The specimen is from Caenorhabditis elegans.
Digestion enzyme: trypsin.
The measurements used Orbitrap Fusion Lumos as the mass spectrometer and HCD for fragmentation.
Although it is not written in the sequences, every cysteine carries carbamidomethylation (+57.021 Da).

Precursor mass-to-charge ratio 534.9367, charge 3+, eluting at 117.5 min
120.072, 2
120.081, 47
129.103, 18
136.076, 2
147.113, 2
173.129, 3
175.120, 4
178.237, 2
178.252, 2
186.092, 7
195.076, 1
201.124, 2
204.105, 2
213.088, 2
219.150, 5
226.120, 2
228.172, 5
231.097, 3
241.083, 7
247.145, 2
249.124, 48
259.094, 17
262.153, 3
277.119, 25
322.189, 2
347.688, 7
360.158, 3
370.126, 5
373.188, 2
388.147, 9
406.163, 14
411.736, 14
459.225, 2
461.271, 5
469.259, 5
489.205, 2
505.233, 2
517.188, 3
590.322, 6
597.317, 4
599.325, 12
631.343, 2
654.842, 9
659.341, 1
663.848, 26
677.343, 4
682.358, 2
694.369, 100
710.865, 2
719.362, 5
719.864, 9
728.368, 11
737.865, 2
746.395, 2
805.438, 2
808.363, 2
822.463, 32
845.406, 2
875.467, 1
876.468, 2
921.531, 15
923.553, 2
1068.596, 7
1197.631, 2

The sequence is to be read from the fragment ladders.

The precursor, m/z 534.9367 with charge state 3+, has neutral mass 1601.788 Da.

y series from the C-terminal end, starting value H2O + H+ (19.018):
y1 175.120: +156.102 = R
y2 322.189: +147.069 = F
y3 469.259: +147.070 = F
y4 597.317: +128.058 = Q
y5 694.369: +97.052 = P
y6 822.463: +128.094 = K
y7 921.531: +99.068 = V
y8 1068.596: +147.065 = F
From the last y ion to the whole peptide (MH+): 534.20 = a gap of unknown composition

b-ion ladder, read starting at the N-terminus, from a single proton (1.007):
b2 277.119: +276.112 = tentatively E + F, order unknown
b3 406.163: +129.044 = E

Joining the ladders at b 406.163 and y 1068.596: 129.04 = E

What the steps support is <276.112>EEFVKPQFFR; they leave the rest open.

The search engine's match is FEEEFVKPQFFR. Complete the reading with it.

FE weighs 276.111, for the gap of 276.112.
Total: 1601.788 Da calculated, 1601.788 Da from the precursor.

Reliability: near certain, 99%
Annotation: 694.369 y5, 249.124 a2, 120.081 immonium F, 822.463 y6, 663.848 y10++, 277.119 b2, 259.094 EE internal, 921.531 y7, 411.736 y6++, 406.163 b3, 599.325 y9++, 728.368 y11++, 654.842 y10-H2O++, 719.864 y11-H2O++ M+1, 388.147 b3-H2O, 347.688 y5++, 1068.596 y8, 241.083 EE-H2O internal, 590.322 y9-H2O++, 719.362 y11-H2O++, 228.172 VK internal, 469.259 y3, 219.150 FV-CO internal, 461.271 y7++, 175.120 y1, 597.317 y4, 677.343 y5-NH3, 231.097 EE-CO internal, 226.120 PQ internal, 505.233 EEFV internal, 805.438 y6-NH3, 373.188 PQF internal, 322.189 y2, 247.145 FV internal